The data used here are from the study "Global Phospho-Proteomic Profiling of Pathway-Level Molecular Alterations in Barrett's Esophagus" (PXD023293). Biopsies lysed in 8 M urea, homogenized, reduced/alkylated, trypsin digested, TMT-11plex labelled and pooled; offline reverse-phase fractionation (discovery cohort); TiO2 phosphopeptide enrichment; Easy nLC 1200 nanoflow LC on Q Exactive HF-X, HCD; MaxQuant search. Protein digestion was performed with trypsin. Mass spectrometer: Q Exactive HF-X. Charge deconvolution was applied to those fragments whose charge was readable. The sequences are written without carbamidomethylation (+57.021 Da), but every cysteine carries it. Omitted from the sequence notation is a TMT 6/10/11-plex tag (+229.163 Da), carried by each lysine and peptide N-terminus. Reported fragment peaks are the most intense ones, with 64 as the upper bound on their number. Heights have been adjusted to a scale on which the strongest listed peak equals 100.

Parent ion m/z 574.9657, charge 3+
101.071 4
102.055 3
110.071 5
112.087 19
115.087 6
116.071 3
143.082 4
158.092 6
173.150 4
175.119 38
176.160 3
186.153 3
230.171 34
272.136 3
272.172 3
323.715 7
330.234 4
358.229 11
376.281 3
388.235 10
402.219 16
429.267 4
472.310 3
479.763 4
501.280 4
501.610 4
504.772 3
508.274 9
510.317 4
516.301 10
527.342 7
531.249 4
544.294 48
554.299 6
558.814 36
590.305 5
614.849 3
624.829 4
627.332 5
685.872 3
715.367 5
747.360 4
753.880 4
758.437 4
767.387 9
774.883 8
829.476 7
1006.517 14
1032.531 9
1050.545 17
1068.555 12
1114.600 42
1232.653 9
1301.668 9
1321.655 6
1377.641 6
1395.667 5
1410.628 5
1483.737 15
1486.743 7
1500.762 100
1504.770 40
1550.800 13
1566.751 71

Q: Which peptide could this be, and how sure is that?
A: QADM(+15.99)QEEKNR
Conf.: 0.99
Competing matches: none in contention

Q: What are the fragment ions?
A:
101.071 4 imm. Q
102.055 3 imm. E
110.071 5 ?
112.087 19 imm. R-NH3
115.087 6 ?
116.071 3 ?
143.082 4 ?
158.092 6 y1-NH3
173.150 4 ?
175.119 38 y1
176.160 3 ?
186.153 3 ?
230.171 34 cleaved tag
272.136 3 y2-NH3
272.172 3 ?
323.715 7 y3^2
330.234 4 a1
358.229 11 b1
376.281 3 ?
388.235 10 y4^2
402.219 16 ?
429.267 4 b2
472.310 3 ?
479.763 4 ?
501.280 4 ?
501.610 4 ?
504.772 3 ?
508.274 9 y6-NH3^2
510.317 4 ?
516.301 10 a3
527.342 7 ?
531.249 4 ?
544.294 48 b3
554.299 6 ?
558.814 36 ?
590.305 5 y7^2
614.849 3 ?
624.829 4 ?
627.332 5 b4-CH4SO
685.872 3 ?
715.367 5 ?
747.360 4 ?
753.880 4 ?
758.437 4 y4-NH3
767.387 9 ?
774.883 8 ?
829.476 7 ?
1006.517 14 ?
1032.531 9 ?
1050.545 17 ?
1068.555 12 ?
1114.600 42 ?
1232.653 9 ?
1301.668 9 y9-CH4SO
1321.655 6 ?
1377.641 6 ?
1395.667 5 ?
1410.628 5 ?
1483.737 15 ?
1486.743 7 ?
1500.762 100 ?
1504.770 40 ?
1550.800 13 ?
1566.751 71 ?

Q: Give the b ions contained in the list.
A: b1, b2 and b3.

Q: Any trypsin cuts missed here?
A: The peptide has 1, after K8.

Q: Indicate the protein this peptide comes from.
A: Puromycin-sensitive aminopeptidase (NPEPPS, P55786), residues 769 to 778.

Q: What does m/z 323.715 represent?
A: The peak at m/z 323.715 is the ion y3^2, which here means the last 3 residues (KNR), charge 2+.